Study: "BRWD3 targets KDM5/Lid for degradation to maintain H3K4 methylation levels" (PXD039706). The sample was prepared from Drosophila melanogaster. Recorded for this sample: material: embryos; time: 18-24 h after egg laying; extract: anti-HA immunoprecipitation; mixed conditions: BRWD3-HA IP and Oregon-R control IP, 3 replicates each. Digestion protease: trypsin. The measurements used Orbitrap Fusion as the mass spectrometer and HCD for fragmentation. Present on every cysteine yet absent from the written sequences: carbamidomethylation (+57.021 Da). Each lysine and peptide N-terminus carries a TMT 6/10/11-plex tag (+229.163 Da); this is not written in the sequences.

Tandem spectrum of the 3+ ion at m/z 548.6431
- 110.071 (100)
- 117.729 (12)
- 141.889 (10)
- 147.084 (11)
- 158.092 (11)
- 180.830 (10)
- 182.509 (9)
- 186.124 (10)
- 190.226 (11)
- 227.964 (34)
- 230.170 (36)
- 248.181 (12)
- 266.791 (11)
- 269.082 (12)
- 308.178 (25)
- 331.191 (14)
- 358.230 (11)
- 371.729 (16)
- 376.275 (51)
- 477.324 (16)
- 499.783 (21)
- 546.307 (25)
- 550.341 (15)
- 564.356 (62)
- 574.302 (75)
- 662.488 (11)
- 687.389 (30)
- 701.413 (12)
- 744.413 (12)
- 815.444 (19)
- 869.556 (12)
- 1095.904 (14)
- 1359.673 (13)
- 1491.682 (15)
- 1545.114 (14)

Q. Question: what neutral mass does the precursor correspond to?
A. The value is 1642.907 Da, the product of (m/z − 1.00728) and 3.

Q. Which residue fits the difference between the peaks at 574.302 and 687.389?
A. The gap amounts to 113.087; the matching residue is leucine or isoleucine (L/I) at residue mass 113.084.

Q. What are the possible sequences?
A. TNELQQHSTK [99%]

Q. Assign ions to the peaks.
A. 376.275 -> y1 | 477.324 -> y2 | 564.356 -> y3 | 701.413 -> y4 | 574.302 -> b3 | 687.389 -> b4 | 815.444 -> b5 | 546.307 -> a3 | 110.071 -> immonium H | 230.170 -> tag ion

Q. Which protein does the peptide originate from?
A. Zinc finger CCCH-type with G patch domain-containing protein (CG4709, Q9VL59), residues 427 to 436.

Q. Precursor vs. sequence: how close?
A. A theoretical m/z of 548.6421 puts the error at +1.8 ppm.